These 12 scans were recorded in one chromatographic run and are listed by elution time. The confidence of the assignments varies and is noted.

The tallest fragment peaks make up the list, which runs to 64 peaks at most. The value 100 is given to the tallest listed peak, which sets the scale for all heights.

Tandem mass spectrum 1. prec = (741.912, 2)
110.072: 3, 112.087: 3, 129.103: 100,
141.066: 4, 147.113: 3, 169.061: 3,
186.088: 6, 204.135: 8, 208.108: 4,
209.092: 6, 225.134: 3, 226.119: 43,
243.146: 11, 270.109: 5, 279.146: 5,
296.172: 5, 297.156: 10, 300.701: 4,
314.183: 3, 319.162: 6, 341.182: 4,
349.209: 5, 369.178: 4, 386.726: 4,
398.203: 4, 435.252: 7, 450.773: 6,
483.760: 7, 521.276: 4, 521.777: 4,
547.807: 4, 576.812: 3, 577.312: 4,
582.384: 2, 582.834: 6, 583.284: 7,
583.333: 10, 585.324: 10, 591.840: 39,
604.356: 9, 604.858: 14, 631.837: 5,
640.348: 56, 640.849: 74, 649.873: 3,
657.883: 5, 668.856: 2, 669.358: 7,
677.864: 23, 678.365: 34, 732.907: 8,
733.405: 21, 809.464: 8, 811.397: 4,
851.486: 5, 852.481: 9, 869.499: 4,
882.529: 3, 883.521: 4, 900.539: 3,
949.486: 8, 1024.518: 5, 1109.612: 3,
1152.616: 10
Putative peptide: ANKPGDVVRARN[Deamidated]GK
Match confidence: favoured
Could also be: none
Fragment matches: imm R-NH3 at 112.09, y_1-H2O at 129.10, y_1 at 147.11, b_2-NH3 at 169.06, b_2 at 186.09, y_2 at 204.14, internal-PGD at 270.11, b_3-H2O at 296.17, b_3-NH3 at 297.16, b_3 at 314.18, y_3 at 319.16, internal-PGDV at 369.18, internal-KPGD at 398.20, y_8²⁺ at 450.77, y_11-NH3²⁺ at 576.81, y_11-NH3²⁺ iso1 at 577.31, b_11²⁺ at 582.83, b_6 at 583.28, y_11²⁺ at 585.32, b_12-NH3²⁺ at 631.84, b_12²⁺ at 640.35, b_12²⁺ iso1 at 640.85, b_13²⁺ at 668.86, precursor-H2O²⁺ at 732.91, precursor-NH3²⁺ at 733.41, y_8 at 900.54, y_11-NH3 at 1152.62

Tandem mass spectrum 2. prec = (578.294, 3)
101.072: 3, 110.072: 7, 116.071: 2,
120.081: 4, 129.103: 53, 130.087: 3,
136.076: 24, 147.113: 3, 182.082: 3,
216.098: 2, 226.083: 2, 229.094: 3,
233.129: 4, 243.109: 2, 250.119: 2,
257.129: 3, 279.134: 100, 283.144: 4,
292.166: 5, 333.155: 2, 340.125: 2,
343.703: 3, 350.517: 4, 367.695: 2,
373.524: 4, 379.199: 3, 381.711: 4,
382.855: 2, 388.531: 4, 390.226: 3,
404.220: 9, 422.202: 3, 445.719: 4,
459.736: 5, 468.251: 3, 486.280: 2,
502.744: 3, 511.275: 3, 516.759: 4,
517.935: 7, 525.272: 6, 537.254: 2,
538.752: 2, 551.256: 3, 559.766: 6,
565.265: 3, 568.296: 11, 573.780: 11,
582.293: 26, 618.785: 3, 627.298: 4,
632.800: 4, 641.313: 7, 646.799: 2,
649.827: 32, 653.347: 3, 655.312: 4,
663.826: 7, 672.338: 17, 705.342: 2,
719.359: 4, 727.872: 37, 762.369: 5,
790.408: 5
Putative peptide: SQRR[Dimethyl]GGHQNNYKPY
Match confidence: uncertain
Could also be: SQR[Dimethyl]RGGHQNNYKPY - uncertain
Fragment matches under the best match: imm Q at 101.07, imm H at 110.07, imm Y at 136.08, y_1 at 182.08, b_2 at 216.10, internal-NN at 229.09, internal-QN at 243.11, y_2 at 279.13, internal-YK at 292.17, b_7²⁺ at 404.22, b_8-NH3²⁺ at 459.74, b_8²⁺ at 468.25, b_9-NH3²⁺ at 516.76, b_9²⁺ at 525.27, b_10-NH3²⁺ at 573.78, b_10²⁺ at 582.29, b_6-NH3 at 653.35, b_11-NH3²⁺ at 655.31, b_11²⁺ at 663.83, b_12-NH3²⁺ at 719.36, b_12²⁺ at 727.87, b_7-NH3 at 790.41

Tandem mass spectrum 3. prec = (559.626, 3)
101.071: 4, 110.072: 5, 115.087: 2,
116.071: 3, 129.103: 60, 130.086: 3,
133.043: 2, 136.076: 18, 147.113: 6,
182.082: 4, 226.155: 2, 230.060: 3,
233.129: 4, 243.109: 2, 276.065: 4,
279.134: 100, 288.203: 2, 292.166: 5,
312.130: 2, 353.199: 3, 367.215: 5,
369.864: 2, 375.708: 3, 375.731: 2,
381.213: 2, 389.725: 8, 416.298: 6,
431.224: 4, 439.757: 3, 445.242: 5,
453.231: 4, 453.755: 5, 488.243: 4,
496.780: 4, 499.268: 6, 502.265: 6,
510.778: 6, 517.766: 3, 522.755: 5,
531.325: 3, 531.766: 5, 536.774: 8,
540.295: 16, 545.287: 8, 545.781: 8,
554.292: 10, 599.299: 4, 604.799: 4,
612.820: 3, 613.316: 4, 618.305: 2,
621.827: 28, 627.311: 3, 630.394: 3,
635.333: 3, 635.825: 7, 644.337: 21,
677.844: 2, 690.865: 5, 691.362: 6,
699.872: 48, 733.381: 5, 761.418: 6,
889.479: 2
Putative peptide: VSRR[Dimethyl]GGHQNSYKPY
Match confidence: uncertain
Could also be: VSR[Dimethyl]RGGHQNSYKPY - uncertain
Fragment matches under the best match: imm Q at 101.07, imm H at 110.07, imm Y at 136.08, y_1 at 182.08, internal-KP at 226.16, internal-QN at 243.11, y_2 at 279.13, internal-YK at 292.17, b_7-NH3²⁺ at 381.21, b_7²⁺ at 389.73, b_8-NH3²⁺ at 445.24, b_8²⁺ at 453.76, b_9-NH3²⁺ at 502.27, b_9²⁺ at 510.78, b_10-H2O²⁺ at 545.29, b_10-NH3²⁺ at 545.78, b_10²⁺ at 554.29, b_11-NH3²⁺ at 627.31, b_11²⁺ at 635.83, b_12-H2O²⁺ at 690.87, b_12-NH3²⁺ at 691.36, b_12²⁺ at 699.87, b_7-NH3 at 761.42, b_8-NH3 at 889.48

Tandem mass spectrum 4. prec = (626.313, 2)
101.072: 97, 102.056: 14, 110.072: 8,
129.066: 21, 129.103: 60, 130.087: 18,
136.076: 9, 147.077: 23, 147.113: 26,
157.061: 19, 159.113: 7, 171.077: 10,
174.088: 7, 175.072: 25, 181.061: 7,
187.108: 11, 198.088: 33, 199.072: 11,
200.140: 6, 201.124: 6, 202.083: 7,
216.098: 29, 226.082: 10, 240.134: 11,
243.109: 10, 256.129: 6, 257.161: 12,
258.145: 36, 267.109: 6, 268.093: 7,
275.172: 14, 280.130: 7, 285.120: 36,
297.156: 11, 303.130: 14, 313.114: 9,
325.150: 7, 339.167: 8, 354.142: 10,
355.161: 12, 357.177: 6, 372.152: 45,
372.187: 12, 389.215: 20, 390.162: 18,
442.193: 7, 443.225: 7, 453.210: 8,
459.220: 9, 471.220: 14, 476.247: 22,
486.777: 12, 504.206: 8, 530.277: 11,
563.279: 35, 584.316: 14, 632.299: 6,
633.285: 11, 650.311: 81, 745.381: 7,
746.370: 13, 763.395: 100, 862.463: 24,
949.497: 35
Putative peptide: SSQSVLSSSNQK
Match confidence: favoured
Could also be: none
Fragment matches: imm Q at 101.07, y_1-H2O at 129.10, y_1-NH3 at 130.09, a_2 at 147.08, y_1 at 147.11, b_2-H2O at 157.06, internal-SV-CO at 159.11, internal-SN-CO at 174.09, b_2 at 175.07, internal-SV at 187.11, internal-SQ-H2O at 198.09, internal-LS at 201.12, internal-SN at 202.08, internal-SQ at 216.10, internal-NQ at 243.11, y_2-H2O at 257.16, y_2-NH3 at 258.15, y_2 at 275.17, b_3-H2O at 285.12, b_3 at 303.13, b_4-H2O at 372.15, y_3-NH3 at 372.19, y_3 at 389.22, b_4 at 390.16, y_4-NH3 at 459.22, b_5-H2O at 471.22, y_4 at 476.25, y_10-H2O²⁺ at 530.28, y_5 at 563.28, y_6-H2O at 632.30, y_6-NH3 at 633.29, y_6 at 650.31, y_7-H2O at 745.38, y_7-NH3 at 746.37, y_7 at 763.40, y_8 at 862.46, y_9 at 949.50

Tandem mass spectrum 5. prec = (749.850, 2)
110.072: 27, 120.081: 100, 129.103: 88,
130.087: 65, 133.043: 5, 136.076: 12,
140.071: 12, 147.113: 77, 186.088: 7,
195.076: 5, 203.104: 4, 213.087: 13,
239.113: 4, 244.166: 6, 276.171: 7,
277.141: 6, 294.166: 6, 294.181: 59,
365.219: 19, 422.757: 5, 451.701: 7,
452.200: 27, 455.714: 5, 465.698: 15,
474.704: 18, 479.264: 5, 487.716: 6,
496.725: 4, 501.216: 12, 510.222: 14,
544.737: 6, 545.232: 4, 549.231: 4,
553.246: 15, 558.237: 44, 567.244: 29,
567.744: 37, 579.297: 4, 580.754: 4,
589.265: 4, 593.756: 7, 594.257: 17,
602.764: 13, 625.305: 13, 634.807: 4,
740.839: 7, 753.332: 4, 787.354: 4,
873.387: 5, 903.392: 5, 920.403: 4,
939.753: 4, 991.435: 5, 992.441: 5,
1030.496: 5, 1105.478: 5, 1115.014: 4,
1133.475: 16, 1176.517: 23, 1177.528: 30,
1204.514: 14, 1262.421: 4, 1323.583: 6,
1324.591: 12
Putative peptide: ETTHRYC[Carbamidomethyl]ANAFK via the M+1 peak
Match confidence: secure
Could also be: none
Fragment matches: imm H at 110.07, imm F at 120.08, y_1-H2O at 129.10, y_1-NH3 at 130.09, imm C(cam) at 133.04, imm Y at 136.08, y_1 at 147.11, internal-AN at 186.09, a_2 at 203.10, b_2-H2O at 213.09, internal-TH at 239.11, y_2-H2O at 276.17, internal-HR at 294.17, y_2 at 294.18, y_3 at 365.22, b_7-H2O²⁺ at 465.70, b_7²⁺ at 474.70, y_4 at 479.26, b_8-H2O²⁺ at 501.22, b_8²⁺ at 510.22, b_9-H2O²⁺ at 558.24, b_9²⁺ at 567.24, b_9²⁺ iso1 at 567.74, b_10-H2O²⁺ at 593.76, b_10-H2O²⁺ iso1 at 594.26, b_10²⁺ at 602.76, b_5 at 625.31, precursor-NH3²⁺ at 740.84, y_7 at 873.39, a_9 at 1105.48, b_9 at 1133.48, a_10 at 1176.52, a_10 iso1 at 1177.53, b_10 at 1204.51

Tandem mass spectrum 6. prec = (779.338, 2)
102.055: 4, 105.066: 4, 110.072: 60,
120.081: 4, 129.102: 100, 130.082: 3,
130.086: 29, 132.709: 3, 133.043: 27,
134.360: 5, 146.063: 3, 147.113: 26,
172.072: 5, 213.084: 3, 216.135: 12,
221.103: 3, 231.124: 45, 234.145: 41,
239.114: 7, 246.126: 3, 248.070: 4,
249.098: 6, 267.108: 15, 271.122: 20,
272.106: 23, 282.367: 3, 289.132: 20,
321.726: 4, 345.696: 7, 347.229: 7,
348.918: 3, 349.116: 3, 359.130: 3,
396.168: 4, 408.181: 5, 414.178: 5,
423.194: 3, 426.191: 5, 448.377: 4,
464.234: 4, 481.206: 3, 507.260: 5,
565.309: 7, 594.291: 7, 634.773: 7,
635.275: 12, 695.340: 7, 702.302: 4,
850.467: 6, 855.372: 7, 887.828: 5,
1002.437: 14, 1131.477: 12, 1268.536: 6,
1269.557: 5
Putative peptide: C[Carbamidomethyl]KHEFC[Carbamidomethyl]TSC[Carbamidomethyl]ISK via the M+1 peak
Match confidence: secure
Could also be: none
Fragment matches: imm E at 102.06, imm H at 110.07, imm F at 120.08, y_1-H2O at 129.10, y_1-NH3 at 130.09, a_1 at 133.04, y_1 at 147.11, y_2-H2O at 216.14, y_2 at 234.15, internal-HE-CO at 239.11, internal-SC[Carbamidomethyl] at 248.07, internal-HE-H2O at 249.10, internal-HE at 267.11, b_2-H2O at 271.12, b_2-NH3 at 272.11, b_2 at 289.13, y_3 at 347.23, internal-C[Carbamidomethyl]TS at 349.12, internal-HEF-H2O at 396.17, b_3-H2O at 408.18, internal-HEF at 414.18, b_3 at 426.19, y_4 at 507.26, y_5 at 594.29, y_10²⁺ at 634.77, y_10²⁺ iso1 at 635.28, y_6 at 695.34, b_5 at 702.30, y_7 at 855.37, y_8 at 1002.44, y_9 at 1131.48, y_10 at 1268.54

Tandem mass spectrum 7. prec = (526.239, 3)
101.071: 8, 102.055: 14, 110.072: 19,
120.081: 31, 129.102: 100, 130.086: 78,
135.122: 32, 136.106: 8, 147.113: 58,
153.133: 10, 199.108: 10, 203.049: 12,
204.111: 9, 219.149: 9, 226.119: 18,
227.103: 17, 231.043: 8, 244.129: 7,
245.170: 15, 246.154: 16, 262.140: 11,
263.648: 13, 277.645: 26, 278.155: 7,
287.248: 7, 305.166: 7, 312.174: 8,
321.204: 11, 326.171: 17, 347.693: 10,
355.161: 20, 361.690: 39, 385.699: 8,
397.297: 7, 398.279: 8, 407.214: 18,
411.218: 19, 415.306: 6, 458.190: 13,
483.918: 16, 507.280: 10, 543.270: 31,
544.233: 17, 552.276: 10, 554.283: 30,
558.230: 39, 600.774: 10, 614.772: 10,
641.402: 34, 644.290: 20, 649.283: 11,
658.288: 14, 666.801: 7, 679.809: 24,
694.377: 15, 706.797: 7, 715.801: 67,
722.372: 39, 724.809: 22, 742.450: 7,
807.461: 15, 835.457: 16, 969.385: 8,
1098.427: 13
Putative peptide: C[Pyro-carbamidomethyl]SDGERARAELSDK
Match confidence: uncertain
Could also be: none
Fragment matches: imm E at 102.06, y_1-H2O at 129.10, y_1-NH3 at 130.09, y_1 at 147.11, a_2 at 203.05, b_2 at 231.04, y_2-H2O at 244.13, y_2 at 262.14, y_11³⁺ at 411.22, b_8²⁺ at 458.19, b_10²⁺ at 558.23, b_11²⁺ at 614.77, b_12-H2O²⁺ at 649.28, b_12²⁺ at 658.29, b_13-H2O²⁺ at 706.80, b_13²⁺ at 715.80, b_9-NH3 at 969.39, b_10-NH3 at 1098.43

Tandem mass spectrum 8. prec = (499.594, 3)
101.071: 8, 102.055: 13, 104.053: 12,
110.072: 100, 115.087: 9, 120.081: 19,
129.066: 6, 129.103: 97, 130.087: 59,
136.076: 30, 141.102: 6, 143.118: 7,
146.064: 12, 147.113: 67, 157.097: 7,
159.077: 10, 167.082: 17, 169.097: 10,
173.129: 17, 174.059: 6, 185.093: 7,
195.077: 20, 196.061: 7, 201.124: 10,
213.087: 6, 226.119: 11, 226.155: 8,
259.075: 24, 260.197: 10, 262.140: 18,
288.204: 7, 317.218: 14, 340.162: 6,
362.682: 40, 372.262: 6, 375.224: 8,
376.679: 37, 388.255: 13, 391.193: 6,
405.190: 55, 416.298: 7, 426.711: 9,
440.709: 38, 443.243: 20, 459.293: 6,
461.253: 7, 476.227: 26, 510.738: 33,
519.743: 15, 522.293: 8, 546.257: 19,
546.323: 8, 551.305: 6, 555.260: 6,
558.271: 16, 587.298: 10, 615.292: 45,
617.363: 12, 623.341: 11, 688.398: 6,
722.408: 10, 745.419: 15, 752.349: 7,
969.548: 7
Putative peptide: [Carbamyl]-MIRNGHGAASAAGLK
Match confidence: favoured
Could also be: none
Fragment matches: internal-GA-CO at 101.07, imm M at 104.05, imm H at 110.07, internal-GA at 129.07, y_1-H2O at 129.10, y_1-NH3 at 130.09, y_1 at 147.11, internal-AS at 159.08, y_2 at 260.20, y_3 at 317.22, b_6²⁺ at 376.68, y_4 at 388.26, b_7²⁺ at 405.19, b_8²⁺ at 440.71, y_5 at 459.29, y_11-H2O²⁺ at 461.25, b_9²⁺ at 476.23, b_10-H2O²⁺ at 510.74, b_10²⁺ at 519.74, b_11-H2O²⁺ at 546.26, y_6 at 546.32, b_11²⁺ at 555.26, b_4 at 558.27, b_5 at 615.29, y_7 at 617.36, y_8 at 688.40, y_9 at 745.42, b_6 at 752.35

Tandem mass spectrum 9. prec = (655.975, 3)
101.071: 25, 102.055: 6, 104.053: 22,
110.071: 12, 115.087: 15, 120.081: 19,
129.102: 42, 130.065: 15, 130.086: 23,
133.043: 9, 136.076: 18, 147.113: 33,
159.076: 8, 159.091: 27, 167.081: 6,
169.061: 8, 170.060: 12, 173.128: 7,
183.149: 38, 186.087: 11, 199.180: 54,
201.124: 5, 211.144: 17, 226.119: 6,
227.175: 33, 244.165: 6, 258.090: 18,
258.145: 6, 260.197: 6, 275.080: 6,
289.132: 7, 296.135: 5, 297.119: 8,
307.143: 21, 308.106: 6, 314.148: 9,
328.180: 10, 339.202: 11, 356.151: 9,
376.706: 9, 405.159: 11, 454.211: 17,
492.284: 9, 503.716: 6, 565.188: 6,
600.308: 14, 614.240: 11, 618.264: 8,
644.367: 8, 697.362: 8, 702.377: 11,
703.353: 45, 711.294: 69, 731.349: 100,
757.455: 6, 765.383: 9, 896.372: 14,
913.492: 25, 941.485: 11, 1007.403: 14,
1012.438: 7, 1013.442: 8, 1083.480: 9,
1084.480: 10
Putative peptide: ISRDAGMPIQGQPC[Carbamidomethyl]FC[Carbamidomethyl]K via the M+1 peak
Match confidence: secure
Could also be: none
Fragment matches: imm Q at 101.07, imm M at 104.05, imm F at 120.08, y_1-H2O at 129.10, y_1-NH3 at 130.09, imm C(cam) at 133.04, y_1 at 147.11, a_2 at 173.13, b_2 at 201.12, y_2-H2O at 289.13, y_2 at 307.14, internal-QGQ at 314.15, internal-PIQ at 339.20, y_5²⁺ at 356.15, internal-PC[Carbamidomethyl]F at 405.16, y_3 at 454.21, internal-PC[Carbamidomethyl]FC[Carbamidomethyl] at 565.19, b_6 at 600.31, y_4 at 614.24, a_7 at 703.35, y_5 at 711.29, b_7 at 731.35, y_7 at 896.37, a_9 at 913.49, b_9 at 941.49, y_8-NH3 at 1007.40

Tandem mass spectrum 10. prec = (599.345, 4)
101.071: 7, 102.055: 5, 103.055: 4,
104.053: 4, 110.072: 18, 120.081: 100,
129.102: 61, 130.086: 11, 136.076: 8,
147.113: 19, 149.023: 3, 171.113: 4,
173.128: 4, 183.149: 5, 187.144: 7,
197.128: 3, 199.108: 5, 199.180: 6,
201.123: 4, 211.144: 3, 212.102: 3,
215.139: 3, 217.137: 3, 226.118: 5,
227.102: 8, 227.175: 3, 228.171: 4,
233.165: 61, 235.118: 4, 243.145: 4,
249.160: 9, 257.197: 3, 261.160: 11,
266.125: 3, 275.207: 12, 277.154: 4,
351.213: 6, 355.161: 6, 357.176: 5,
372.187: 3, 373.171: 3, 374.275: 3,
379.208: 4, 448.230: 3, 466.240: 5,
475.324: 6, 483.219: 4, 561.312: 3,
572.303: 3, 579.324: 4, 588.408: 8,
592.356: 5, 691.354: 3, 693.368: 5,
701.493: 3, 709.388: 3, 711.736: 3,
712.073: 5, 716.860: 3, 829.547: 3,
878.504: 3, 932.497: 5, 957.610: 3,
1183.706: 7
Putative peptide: FILGAHSINKEPEQQILTVKK via the M+1 peak
Match confidence: probable
Could also be: none
Fragment matches: imm Q at 101.07, imm E at 102.06, imm H at 110.07, imm F at 120.08, y_1-H2O at 129.10, y_1-NH3 at 130.09, y_1 at 147.11, internal-LG at 171.11, internal-SI-CO at 173.13, internal-LT-CO at 187.14, internal-LT-H2O at 197.13, internal-EP-CO at 199.11, internal-IL-CO at 199.18, internal-SI at 201.12, internal-LT at 215.14, internal-EP at 227.10, internal-IL at 227.18, internal-VK at 228.17, a_2 at 233.17, internal-NK at 243.15, y_2-H2O at 257.20, b_2 at 261.16, internal-GAH at 266.13, y_2 at 275.21, internal-PEQ at 355.16, internal-NKE at 372.19, y_3 at 374.28, internal-LGAH at 379.21, y_4 at 475.32, internal-PEQQ at 483.22, y_5 at 588.41, y_10²⁺ at 592.36, y_6 at 701.49, internal-PEQQIL at 709.39, y_19³⁺ at 711.74, y_19³⁺ iso1 at 712.07, y_7 at 829.55, y_8 at 957.61, y_10 at 1183.71

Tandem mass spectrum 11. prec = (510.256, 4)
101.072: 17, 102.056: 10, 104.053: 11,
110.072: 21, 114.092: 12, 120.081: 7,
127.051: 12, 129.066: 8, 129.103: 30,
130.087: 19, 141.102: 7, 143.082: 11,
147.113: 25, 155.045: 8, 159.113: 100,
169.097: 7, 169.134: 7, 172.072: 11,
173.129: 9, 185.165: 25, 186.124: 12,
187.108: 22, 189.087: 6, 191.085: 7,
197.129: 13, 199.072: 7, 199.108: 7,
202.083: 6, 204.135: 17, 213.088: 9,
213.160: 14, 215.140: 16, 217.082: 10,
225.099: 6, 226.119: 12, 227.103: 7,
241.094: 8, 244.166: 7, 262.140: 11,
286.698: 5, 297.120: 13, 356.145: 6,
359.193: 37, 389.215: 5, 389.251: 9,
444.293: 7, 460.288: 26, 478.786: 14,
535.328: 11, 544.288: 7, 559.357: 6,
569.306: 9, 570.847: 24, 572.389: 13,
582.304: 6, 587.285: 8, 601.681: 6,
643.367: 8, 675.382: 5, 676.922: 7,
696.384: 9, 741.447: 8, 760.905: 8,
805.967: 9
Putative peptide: GNSMQEALRFGC[Carbamidomethyl]QVAGK[Carbamidomethyl]K
Match confidence: outside chance
Could also be: GNSMQEALRFGC[Carbamidomethyl]QVAGKK[Carbamidomethyl] - outside chance
Fragment matches under the best match: imm Q at 101.07, imm E at 102.06, imm M at 104.05, imm F at 120.08, y_1-H2O at 129.10, y_1-NH3 at 130.09, y_1 at 147.11, b_2-NH3 at 155.05, b_2 at 172.07, b_3-H2O at 241.09, y_3 at 389.25, y_4 at 460.29, y_5 at 559.36, y_12²⁺ at 696.38, y_13²⁺ at 760.91

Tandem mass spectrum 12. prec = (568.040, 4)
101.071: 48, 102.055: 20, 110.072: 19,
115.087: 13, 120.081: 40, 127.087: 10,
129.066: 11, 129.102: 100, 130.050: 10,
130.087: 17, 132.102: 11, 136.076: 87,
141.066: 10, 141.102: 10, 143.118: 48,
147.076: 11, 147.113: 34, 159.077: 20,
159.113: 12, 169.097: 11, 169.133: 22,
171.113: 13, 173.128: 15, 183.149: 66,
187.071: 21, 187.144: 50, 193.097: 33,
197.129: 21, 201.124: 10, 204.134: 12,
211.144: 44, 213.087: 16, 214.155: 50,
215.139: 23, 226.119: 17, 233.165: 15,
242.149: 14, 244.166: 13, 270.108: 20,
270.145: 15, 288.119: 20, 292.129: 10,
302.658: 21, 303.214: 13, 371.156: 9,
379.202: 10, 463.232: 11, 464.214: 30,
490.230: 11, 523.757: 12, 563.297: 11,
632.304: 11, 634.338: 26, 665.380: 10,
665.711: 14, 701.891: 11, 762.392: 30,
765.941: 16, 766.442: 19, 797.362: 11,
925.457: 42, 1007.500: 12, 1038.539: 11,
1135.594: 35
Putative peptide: GYKDPATGETIPLYQAMERK via the M+1 peak
Match confidence: secure
Could also be: none
Fragment matches: imm Q at 101.07, imm E at 102.06, y_1-H2O at 129.10, y_1-NH3 at 130.09, imm Y at 136.08, y_1 at 147.11, a_2 at 193.10, internal-TGE-H2O at 270.11, internal-PAT at 270.15, internal-TGE at 288.12, y_2 at 303.21, y_9³⁺ at 379.20, y_7²⁺ at 463.23, b_4 at 464.21, y_4 at 563.30, b_6 at 632.30, y_5 at 634.34, y_6 at 762.39, y_7 at 925.46, y_8 at 1038.54, y_9 at 1135.59

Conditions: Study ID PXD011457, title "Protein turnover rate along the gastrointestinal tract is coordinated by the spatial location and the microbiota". The sample was prepared from Mus musculus. Epithelial cells were lysed in boiling SDS buffer, digested with LysC by FASP and fractionated by SAX into pH fractions. Mucus samples were prepared by FASP with guanidinium chloride. Analysis was by nanoLC-MS/MS on a Q Exactive. Fragmentation: HCD.